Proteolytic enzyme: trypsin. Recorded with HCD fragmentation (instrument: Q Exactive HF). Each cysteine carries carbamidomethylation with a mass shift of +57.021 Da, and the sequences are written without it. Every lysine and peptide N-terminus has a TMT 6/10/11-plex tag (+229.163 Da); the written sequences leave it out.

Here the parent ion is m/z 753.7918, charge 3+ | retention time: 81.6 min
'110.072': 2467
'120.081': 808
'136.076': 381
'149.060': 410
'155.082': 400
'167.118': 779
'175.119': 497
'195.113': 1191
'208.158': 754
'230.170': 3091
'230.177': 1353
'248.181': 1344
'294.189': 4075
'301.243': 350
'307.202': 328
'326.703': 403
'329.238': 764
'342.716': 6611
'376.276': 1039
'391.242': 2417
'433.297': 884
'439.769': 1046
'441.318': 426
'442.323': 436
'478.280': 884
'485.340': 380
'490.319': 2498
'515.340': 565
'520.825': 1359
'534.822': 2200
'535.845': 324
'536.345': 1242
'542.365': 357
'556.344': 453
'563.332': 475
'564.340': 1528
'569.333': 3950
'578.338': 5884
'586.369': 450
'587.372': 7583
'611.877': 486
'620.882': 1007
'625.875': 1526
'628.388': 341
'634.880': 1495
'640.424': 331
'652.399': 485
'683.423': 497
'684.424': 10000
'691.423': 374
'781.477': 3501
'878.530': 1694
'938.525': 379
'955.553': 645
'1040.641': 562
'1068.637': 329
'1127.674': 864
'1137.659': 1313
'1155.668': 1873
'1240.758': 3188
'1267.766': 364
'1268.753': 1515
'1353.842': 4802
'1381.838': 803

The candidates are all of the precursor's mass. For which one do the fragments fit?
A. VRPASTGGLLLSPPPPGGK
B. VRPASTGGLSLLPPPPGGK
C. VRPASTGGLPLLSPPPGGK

Answer: B

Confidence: 99%
Assigned peaks: 684.424 -> y5 | 587.372 -> y4 | 342.716 -> y5 2+ | 578.338 -> b10 2+ | 1353.842 -> a12 | 294.189 -> y4 2+ | 569.333 -> b10-H2O 2+ | 781.477 -> y6 | 1240.758 -> a11 | 230.170 -> whole tag | 490.319 -> y3 | 391.242 -> y6 2+ | 534.822 -> b9 2+ | 1155.668 -> b10 | 878.530 -> y7 | 625.875 -> b11-H2O 2+ | 1268.753 -> b11 | 634.880 -> b11 2+ | 1137.659 -> b10-H2O | 195.113 -> int(PP) | 439.769 -> y7 2+ | 376.276 -> y1 | 433.297 -> y2 | 478.280 -> b8 2+ | 1127.674 -> a10 | 1381.838 -> b12 | 167.118 -> int(PP-CO) | 329.238 -> b1 | 955.553 -> b8 | 1040.641 -> a9 | 155.082 -> int(PG) | 485.340 -> b2 | 938.525 -> b8-NH3 | 691.423 -> b12 2+ | 301.243 -> a1 | 1068.637 -> b9